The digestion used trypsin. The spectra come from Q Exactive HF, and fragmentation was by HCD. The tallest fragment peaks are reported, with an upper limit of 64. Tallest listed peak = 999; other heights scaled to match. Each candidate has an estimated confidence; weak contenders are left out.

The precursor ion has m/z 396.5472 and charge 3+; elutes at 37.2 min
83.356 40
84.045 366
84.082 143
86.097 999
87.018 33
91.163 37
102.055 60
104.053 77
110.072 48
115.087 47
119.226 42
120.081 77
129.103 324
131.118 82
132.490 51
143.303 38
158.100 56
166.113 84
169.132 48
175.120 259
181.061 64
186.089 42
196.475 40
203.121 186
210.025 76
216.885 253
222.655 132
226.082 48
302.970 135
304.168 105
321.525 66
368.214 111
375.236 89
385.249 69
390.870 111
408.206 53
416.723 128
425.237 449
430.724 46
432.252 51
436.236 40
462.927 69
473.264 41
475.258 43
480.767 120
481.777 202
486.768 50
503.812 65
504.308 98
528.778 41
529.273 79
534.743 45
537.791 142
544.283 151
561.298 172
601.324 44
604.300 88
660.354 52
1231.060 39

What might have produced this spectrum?
[-17.0265]-QNINKFERR
How sure: secure, 99%

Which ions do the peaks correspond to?
- 86.097: immonium L/I
- 425.237: y6++
- 84.045: a1
- 175.120: y1
- 481.777: y7++
- 84.082: immonium K-NH3
- 416.723: y6-NH3++
- 368.214: y5++
- 390.870: prec-NH3+++
- 304.168: y4++
- 166.113: y2++
- 120.081: immonium F
- 102.055: immonium E
- 226.082: b2
- 473.264: y7-NH3++

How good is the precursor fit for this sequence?
theoretical_mz=396.5475; error=-0.8 ppm.

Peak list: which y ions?
y1, y2, y4, y5, y6 and y7.

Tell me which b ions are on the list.
b2.